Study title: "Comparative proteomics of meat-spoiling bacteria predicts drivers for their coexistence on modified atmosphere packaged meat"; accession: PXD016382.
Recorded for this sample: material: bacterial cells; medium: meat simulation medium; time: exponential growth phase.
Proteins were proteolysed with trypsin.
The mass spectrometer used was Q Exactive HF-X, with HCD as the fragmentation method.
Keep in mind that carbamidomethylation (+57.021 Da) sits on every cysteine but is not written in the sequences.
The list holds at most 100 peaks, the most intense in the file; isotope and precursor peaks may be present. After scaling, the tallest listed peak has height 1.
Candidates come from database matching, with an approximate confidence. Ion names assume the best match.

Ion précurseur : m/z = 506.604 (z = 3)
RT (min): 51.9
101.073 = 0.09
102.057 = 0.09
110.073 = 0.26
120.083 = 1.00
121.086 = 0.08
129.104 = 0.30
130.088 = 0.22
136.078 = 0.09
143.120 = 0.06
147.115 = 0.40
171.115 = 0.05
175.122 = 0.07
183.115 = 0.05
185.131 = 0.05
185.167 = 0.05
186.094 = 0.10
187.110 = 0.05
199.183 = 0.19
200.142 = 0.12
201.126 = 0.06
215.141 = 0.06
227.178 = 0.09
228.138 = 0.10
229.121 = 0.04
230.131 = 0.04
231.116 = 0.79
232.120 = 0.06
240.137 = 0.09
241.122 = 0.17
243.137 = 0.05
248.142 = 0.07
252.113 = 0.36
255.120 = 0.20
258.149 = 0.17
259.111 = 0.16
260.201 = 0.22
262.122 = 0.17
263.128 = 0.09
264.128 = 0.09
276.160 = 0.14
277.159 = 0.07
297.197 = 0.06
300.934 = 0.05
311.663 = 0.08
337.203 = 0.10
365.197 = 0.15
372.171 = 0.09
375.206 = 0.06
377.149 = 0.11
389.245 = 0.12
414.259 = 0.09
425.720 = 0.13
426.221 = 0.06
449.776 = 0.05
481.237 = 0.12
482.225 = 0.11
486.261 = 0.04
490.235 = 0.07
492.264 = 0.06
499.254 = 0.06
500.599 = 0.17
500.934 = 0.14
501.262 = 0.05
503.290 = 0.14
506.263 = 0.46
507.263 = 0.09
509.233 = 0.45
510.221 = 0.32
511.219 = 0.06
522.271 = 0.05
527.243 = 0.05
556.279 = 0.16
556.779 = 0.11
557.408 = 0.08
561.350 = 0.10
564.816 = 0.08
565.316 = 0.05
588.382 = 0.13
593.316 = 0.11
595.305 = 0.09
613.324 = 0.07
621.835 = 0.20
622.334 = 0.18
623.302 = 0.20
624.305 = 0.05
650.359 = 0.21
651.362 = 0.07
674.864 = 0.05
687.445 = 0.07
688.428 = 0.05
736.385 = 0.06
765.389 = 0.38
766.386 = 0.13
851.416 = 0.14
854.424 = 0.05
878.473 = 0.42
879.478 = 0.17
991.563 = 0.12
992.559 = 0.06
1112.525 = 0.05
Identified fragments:
a1+ 101.073
imm E 102.057
imm H 110.073
imm F 120.083
imm F iso1 121.086
y1-H2O+ 129.104
y1-NH3+ 130.088
y1+ 147.115
internal-IL-CO 199.183
internal-NL-CO 200.142
internal-LD-CO 201.126
internal-LE-CO 215.141
internal-IL 227.178
internal-NL 228.138
internal-LD 229.121
internal-LE 243.137
a2+ 248.142
internal-GGH 252.113
b5-H2O++ 255.120
y2-H2O+ 258.149
b2-NH3+ 259.111
internal-FN 262.122
b5++ 264.128
y2+ 276.160
b6-H2O++ 311.663
internal-GGHI 365.197
b4-H2O+ 372.171
internal-FNL 375.206
internal-DFN 377.149
y3+ 389.245
b8-H2O++ 425.720
b8-H2O++ iso1 426.221
y4-NH3+ 486.261
internal-LDFN 490.235
b9-H2O++ 499.254
prec-H2O+++ 500.599
prec-H2O+++ iso1 500.934
y4+ 503.290
b5-H2O+ 509.233
b5-NH3+ 510.221
b5+ 527.243
b10-H2O++ 556.279
b10-H2O++ iso1 556.779
y9++ 564.816
y9++ iso1 565.316
y11-NH3++ 613.324
y11++ 621.835
y11++ iso1 622.334
b6-NH3+ 623.302
b6-NH3+ iso1 624.305
y5+ 650.359
y5+ iso1 651.362
b7-NH3+ 736.385
y6+ 765.389
y6+ iso1 766.386
b8-NH3+ 851.416
y7+ 878.473
y7+ iso1 879.478
y8+ 991.563
y8+ iso1 992.559
b10-NH3+ 1112.525
Peptide: QFGGHILDFNLEK (0.99)
Modified residues: none | Molecular formula: C70H104N18O20 | Share of listed intensity explained: 70% | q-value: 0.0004 | Protein match: Alpha-acetolactate decarboxylase (budA, A0A7Z8CWG5) | Protein's organism: Carnobacterium divergens | Precursor neutral mass: 1516.790 Da | Order not shown by the fragments: Q1-F2